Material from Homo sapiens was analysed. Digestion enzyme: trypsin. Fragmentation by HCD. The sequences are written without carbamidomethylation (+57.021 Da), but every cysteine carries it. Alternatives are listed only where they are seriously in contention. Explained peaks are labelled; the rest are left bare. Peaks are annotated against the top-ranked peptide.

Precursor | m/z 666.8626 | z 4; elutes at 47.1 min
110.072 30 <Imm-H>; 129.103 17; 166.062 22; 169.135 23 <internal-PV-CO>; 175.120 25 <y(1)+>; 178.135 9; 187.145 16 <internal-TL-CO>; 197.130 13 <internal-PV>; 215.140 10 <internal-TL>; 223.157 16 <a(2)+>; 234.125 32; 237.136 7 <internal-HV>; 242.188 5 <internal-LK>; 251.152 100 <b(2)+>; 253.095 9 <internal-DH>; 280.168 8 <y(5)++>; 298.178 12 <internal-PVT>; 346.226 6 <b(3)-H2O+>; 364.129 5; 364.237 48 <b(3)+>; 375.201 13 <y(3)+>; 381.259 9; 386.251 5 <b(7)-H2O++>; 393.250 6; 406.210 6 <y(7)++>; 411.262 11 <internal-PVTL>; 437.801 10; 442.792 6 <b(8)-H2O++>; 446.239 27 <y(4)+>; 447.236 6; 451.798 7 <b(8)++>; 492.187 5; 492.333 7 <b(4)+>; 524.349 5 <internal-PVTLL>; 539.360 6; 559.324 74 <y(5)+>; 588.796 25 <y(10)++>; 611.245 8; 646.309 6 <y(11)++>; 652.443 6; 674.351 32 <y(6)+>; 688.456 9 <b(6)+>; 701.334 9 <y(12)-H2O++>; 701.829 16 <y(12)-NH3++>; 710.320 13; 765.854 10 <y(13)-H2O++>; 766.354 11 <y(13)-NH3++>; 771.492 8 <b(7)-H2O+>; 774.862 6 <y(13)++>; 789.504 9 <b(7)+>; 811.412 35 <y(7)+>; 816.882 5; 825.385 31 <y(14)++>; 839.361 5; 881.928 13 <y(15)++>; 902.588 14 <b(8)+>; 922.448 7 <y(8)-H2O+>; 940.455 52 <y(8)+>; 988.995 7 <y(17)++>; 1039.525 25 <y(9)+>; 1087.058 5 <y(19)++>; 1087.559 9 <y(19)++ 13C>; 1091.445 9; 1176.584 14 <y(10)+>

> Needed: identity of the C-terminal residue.
Arginine, symbol R.

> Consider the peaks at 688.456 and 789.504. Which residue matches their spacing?
Gap 101.048: threonine (T), residue mass 101.048.

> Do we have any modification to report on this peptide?
The answer is yes: deamidation on N18.

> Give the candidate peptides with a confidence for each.
IHLKPVTLLTEQDHVEHN[+0.9840]LAAER
Confidence: very high
Other contenders: none